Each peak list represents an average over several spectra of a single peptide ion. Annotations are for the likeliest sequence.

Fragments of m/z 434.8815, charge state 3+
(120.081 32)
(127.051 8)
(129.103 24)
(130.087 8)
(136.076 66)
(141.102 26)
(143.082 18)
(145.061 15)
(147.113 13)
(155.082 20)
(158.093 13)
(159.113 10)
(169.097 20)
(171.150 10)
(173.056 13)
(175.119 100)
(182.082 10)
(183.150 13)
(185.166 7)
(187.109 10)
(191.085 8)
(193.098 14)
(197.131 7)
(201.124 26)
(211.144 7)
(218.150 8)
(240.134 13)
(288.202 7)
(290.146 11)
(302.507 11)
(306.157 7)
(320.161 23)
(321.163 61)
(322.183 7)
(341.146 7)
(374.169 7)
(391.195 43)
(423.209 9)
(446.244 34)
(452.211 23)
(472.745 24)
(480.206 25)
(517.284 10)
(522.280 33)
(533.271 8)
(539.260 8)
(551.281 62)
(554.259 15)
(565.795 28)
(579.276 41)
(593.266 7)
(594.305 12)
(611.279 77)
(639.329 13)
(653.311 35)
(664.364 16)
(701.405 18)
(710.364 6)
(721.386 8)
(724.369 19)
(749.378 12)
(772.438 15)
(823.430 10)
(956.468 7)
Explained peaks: y1 +R at 175.119 | y2 +D at 290.146 | y3 +T at 391.195 | y4 +Y at 554.259 | y5 +G at 611.279 | y6 +L at 724.369 | y7 +V at 823.430 | b5 at 480.206 | b6 +V at 579.276 | b8 +LG at 749.378 | y1-NH3 at 158.093 | y3-NH3 at 374.169 | y5-H2O at 593.266 | a5 at 452.211 | a6 at 551.281 | a8 at 721.386 | Y immonium at 136.076
Peptide matches:
* DGSVVVLGYTDR with a sodium ion in place of a proton (+21.982 Da) (unlocalised), 0.99
Source protein: Outer membrane protein A (ompA, P0A910)
Location: 252-263
Protein's organism: Escherichia coli

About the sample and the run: This sample is of Escherichia coli origin. MS/MS fragmentation: HCD.